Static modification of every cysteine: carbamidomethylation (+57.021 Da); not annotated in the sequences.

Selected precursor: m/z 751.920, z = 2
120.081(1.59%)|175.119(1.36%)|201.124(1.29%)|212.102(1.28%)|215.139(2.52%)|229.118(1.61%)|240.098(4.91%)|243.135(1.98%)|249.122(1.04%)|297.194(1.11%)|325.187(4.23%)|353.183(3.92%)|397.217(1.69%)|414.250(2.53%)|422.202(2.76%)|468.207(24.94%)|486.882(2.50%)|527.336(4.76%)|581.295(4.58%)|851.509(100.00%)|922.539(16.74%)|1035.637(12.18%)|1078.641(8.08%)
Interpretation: [-17.0265]-QQLDLAPAGVLPAAR (very high)
Theoretical neutral mass: 1501.8253 Da | Cleavages seen: 8 of 14 | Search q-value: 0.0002 | Observed mass: 1501.825 Da
Fragment matches:
- y1+, 175.119
- y4+, 414.250
- y5+, 527.336
- y9+, 851.509
- y10+, 922.539
- y11+, 1035.637
- b2+, 240.098
- b3+, 353.183
- b4+, 468.207
- b5+, 581.295
- y4-NH3+, 397.217
- a2+, 212.102
- a3+, 325.187
- int LD-CO, 201.124
- int LD, 229.118

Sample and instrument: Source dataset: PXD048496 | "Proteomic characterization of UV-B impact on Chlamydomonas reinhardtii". Sample organism: Chlamydomonas reinhardtii. Sample details: material: cells, membrane-enriched pellet; treatment: UV-B; time: 16 h; medium: High Salt Medium. For digestion, trypsin was used. Which instrument? Q Exactive HF.